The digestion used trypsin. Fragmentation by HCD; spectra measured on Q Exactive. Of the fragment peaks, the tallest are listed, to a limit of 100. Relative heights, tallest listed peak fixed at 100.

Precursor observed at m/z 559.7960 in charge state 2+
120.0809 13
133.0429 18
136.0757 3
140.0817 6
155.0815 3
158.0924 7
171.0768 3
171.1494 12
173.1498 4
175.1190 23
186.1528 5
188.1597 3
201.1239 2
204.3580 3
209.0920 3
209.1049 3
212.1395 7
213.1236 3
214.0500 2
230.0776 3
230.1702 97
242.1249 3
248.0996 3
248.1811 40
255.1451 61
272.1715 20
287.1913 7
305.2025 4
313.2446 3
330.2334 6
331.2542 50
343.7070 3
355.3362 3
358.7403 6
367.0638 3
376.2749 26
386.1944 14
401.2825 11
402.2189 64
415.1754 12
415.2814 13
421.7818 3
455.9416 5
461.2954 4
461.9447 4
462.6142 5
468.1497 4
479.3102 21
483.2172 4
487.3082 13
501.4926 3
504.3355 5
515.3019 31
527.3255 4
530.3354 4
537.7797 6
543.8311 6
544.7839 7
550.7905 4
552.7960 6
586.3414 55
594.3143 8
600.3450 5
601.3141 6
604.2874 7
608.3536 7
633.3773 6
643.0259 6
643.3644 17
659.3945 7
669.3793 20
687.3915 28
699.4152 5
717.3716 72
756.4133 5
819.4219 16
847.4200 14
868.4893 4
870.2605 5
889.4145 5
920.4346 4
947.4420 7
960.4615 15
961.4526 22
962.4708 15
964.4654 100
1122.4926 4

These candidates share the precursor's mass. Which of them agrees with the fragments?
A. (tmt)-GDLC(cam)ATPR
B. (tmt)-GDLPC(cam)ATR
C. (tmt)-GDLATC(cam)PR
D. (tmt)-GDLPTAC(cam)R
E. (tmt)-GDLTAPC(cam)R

Answer: C

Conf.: high
Identified fragments:
- whole tag, 230.17
- y(6), 717.37
- b(2), 402.22
- y(2)-NH3, 255.15
- b(4), 586.34
- b(3), 515.30
- b(5), 687.39
- y(1), 175.12
- b(5)-H2O, 669.38
- y(2), 272.17
- C(cam) immonium, 133.04
- a(6), 819.42
- b(6), 847.42
- a(3), 487.31
- y(3)-NH3, 415.18
- y(1)-NH3, 158.09
- y(5), 604.29
- a(5), 659.39
- b(1), 287.19
- precursor-H2O++, 550.79